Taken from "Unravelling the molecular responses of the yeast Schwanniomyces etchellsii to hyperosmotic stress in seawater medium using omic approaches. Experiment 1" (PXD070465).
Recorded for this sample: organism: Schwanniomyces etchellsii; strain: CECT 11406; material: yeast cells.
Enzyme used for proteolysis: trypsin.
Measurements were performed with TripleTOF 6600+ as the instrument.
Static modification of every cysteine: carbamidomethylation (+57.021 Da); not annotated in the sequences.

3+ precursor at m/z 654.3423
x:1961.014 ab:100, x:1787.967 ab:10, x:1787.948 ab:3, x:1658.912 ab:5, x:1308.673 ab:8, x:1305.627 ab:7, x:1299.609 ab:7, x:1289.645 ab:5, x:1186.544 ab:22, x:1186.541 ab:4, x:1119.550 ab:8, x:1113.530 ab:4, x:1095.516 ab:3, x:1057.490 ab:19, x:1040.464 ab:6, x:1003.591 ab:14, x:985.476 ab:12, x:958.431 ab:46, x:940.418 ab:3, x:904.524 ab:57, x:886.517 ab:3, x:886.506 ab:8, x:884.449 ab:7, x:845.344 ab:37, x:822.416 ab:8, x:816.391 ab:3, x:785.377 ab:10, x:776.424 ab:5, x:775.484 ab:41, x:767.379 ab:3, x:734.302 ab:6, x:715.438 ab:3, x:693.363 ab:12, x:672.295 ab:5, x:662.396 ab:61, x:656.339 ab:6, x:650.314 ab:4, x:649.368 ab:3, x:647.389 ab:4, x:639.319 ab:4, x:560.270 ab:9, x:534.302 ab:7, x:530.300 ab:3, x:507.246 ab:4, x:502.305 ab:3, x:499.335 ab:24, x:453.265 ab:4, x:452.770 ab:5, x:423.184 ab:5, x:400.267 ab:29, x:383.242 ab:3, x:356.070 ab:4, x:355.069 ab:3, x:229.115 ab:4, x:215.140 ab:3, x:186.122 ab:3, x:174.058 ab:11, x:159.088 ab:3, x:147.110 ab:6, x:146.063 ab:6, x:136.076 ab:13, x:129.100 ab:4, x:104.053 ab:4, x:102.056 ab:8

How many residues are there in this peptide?
Residues: 16.

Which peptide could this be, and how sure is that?
[Acetyl]-MENDKGQLVELYVPRK (prob. 99%)

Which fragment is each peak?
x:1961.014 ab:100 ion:parent, x:1787.967 ab:10 ion:y15, x:1787.948 ab:3 ion:unassigned, x:1658.912 ab:5 ion:y14, x:1308.673 ab:8 ion:unassigned, x:1305.627 ab:7 ion:unassigned, x:1299.609 ab:7 ion:b11, x:1289.645 ab:5 ion:unassigned, x:1186.544 ab:22 ion:unassigned, x:1186.541 ab:4 ion:b10, x:1119.550 ab:8 ion:unassigned, x:1113.530 ab:4 ion:unassigned, x:1095.516 ab:3 ion:unassigned, x:1057.490 ab:19 ion:b9, x:1040.464 ab:6 ion:b9-NH3, x:1003.591 ab:14 ion:y8, x:985.476 ab:12 ion:unassigned, x:958.431 ab:46 ion:b8, x:940.418 ab:3 ion:b8-H2O, x:904.524 ab:57 ion:y7, x:886.517 ab:3 ion:y7-H2O, x:886.506 ab:8 ion:unassigned, x:884.449 ab:7 ion:unassigned, x:845.344 ab:37 ion:b7, x:822.416 ab:8 ion:unassigned, x:816.391 ab:3 ion:unassigned, x:785.377 ab:10 ion:unassigned, x:776.424 ab:5 ion:unassigned, x:775.484 ab:41 ion:y6, x:767.379 ab:3 ion:unassigned, x:734.302 ab:6 ion:unassigned, x:715.438 ab:3 ion:y12²⁺, x:693.363 ab:12 ion:unassigned, x:672.295 ab:5 ion:unassigned, x:662.396 ab:61 ion:y5, x:656.339 ab:6 ion:unassigned, x:650.314 ab:4 ion:b11²⁺, x:649.368 ab:3 ion:unassigned, x:647.389 ab:4 ion:unassigned, x:639.319 ab:4 ion:unassigned, x:560.270 ab:9 ion:unassigned, x:534.302 ab:7 ion:unassigned, x:530.300 ab:3 ion:unassigned, x:507.246 ab:4 ion:unassigned, x:502.305 ab:3 ion:y8²⁺, x:499.335 ab:24 ion:y4, x:453.265 ab:4 ion:unassigned, x:452.770 ab:5 ion:y7²⁺, x:423.184 ab:5 ion:b7²⁺, x:400.267 ab:29 ion:y3, x:383.242 ab:3 ion:y3-NH3, x:356.070 ab:4 ion:unassigned, x:355.069 ab:3 ion:unassigned, x:229.115 ab:4 ion:unassigned, x:215.140 ab:3 ion:unassigned, x:186.122 ab:3 ion:internal KG, x:174.058 ab:11 ion:b1, x:159.088 ab:3 ion:unassigned, x:147.110 ab:6 ion:y1, x:146.063 ab:6 ion:a1, x:136.076 ab:13 ion:immonium Y, x:129.100 ab:4 ion:unassigned, x:104.053 ab:4 ion:immonium M, x:102.056 ab:8 ion:immonium E

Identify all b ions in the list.
b1, b7, b8, b9, b10 and b11.